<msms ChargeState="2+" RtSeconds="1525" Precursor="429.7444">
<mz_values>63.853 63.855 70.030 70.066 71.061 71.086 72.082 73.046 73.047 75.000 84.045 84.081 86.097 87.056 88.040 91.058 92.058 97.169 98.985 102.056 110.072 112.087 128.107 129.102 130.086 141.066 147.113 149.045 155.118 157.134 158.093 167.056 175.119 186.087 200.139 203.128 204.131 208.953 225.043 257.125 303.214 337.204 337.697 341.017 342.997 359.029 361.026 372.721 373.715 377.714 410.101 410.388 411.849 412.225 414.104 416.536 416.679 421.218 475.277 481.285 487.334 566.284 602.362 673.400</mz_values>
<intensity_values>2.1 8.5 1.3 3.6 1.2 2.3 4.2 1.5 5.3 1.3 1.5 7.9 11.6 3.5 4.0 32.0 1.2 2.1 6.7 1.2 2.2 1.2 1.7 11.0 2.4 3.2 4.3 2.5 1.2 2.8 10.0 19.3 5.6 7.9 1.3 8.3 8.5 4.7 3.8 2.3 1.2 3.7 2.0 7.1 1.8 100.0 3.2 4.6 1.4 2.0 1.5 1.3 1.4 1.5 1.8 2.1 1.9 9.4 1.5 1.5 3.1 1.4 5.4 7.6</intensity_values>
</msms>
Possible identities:
  NAADALKR (99%)
Molecular formula: C35H63N13O12 | Precursor mass error: +2.7 ppm | Share of listed intensity explained: 21% | Cleavages seen: 6 of 7 | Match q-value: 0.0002 | Protein match: Charged multivesicular body protein 4 (shrb, Q8T0Q4)
Peak annotations: [(84.081, "Imm-K-NH3"), (86.097, "Imm-L/I"), (87.056, "a1"), (88.040, "Imm-D"), (112.087, "Imm-R-NH3"), (158.093, "a2"), (175.119, "y1"), (186.087, "b2"), (257.125, "b3"), (303.214, "y2"), (337.204, "y6²⁺"), (372.721, "y7²⁺"), (487.334, "y4"), (602.362, "y5"), (673.400, "y6")]

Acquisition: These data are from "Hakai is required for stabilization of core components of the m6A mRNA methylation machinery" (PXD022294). Sample species: Drosophila melanogaster. Sample conditions: strain: S2R+; material: cells; genotype: control knockdown (lacZ dsRNA). Digestion protease: trypsin. Data were collected with HCD fragmentation on Q Exactive Plus.